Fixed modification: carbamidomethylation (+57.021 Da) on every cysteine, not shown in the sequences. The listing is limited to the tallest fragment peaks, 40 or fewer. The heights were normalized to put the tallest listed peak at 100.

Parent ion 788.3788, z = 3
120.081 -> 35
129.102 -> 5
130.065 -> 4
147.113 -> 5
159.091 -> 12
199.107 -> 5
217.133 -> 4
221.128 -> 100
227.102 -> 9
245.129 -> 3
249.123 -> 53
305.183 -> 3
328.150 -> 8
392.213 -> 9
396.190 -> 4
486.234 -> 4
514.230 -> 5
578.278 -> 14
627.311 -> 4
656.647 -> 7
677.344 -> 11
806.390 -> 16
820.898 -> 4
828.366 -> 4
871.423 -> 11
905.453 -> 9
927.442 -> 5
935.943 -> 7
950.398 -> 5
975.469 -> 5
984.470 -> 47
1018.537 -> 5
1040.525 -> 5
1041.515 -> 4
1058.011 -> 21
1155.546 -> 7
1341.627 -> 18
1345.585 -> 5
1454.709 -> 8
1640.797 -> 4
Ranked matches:
- TFFPETWIWDLVEVGESGTK with a sodium ion in place of a proton (+21.982 Da) (unlocalised) | highly likely
Neutral mass: 2362.115 Da
Interpreted peaks: y1 = 147.11 | y3 = 305.18 | y4 = 392.21 | y6 = 578.28 | y7 = 677.34 | y8 = 806.39 | y9 = 905.45 | y10 = 1018.54 | y11 = 1155.55 | y12 = 1341.63 | y13 = 1454.71 | y14 = 1640.80 | y14++ = 820.90 | y15++ = 871.42 | y16++ = 935.94 | y17++ = 984.47 | y17+++ = 656.65 | y18++ = 1058.01 | b2 = 249.12 | b3 = 396.19 | b10 = 1345.59 | y1-H2O = 129.10 | y17-H2O++ = 975.47 | a2 = 221.13 | int. PE-CO = 199.11 | int. FP-CO = 217.13 | int. PE = 227.10 | int. FP = 245.13 | int. PET = 328.15 | int. PETW = 514.23 | int. PETWI = 627.31 | imm F = 120.08 | imm W = 159.09

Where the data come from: Species: Dicentrarchus labrax. Recorded for this sample: material: blood serum. Digestion: trypsin. Instrument: Orbitrap Exploris 480.